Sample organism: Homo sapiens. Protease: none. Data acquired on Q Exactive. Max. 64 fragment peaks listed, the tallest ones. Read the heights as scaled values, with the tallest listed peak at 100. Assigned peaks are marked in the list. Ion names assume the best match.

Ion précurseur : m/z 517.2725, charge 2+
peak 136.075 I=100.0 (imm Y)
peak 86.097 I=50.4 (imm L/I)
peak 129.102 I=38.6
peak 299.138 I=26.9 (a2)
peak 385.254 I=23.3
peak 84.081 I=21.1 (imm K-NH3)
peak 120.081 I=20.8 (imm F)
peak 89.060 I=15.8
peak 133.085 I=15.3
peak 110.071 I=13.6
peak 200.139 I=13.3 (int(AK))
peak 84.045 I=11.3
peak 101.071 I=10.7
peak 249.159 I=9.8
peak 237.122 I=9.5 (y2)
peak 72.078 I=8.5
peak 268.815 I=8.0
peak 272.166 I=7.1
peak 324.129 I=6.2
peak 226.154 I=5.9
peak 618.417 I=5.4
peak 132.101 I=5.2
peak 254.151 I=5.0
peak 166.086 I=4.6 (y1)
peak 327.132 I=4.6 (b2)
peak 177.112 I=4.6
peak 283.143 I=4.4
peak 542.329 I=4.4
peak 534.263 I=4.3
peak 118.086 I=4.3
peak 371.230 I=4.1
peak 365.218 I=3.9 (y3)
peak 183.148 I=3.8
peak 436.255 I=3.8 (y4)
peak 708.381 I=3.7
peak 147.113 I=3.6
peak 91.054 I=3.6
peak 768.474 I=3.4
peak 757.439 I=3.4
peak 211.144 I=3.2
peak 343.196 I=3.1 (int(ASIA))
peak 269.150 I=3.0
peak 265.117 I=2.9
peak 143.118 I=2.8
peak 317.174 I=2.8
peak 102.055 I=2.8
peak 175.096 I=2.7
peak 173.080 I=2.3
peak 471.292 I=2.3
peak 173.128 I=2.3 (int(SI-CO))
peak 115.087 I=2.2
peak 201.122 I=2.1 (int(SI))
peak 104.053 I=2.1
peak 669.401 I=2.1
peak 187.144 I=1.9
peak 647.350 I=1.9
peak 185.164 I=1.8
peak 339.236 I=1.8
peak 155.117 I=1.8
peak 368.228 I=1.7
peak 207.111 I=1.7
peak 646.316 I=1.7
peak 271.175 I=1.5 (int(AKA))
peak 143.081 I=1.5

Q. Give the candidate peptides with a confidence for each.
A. YYASIAKAF (0.95)

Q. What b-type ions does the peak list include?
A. b2.

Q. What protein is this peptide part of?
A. Medium-chain specific acyl-CoA dehydrogenase, mitochondrial (ACADM, P11310), residues 352 to 360.

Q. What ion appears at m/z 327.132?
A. The peak at m/z 327.132 is assigned to b2, which represents the first 2 residues (YY), charge 1+.

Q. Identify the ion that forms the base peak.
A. m/z 136.075 = imm Y; the immonium ion of tyrosine.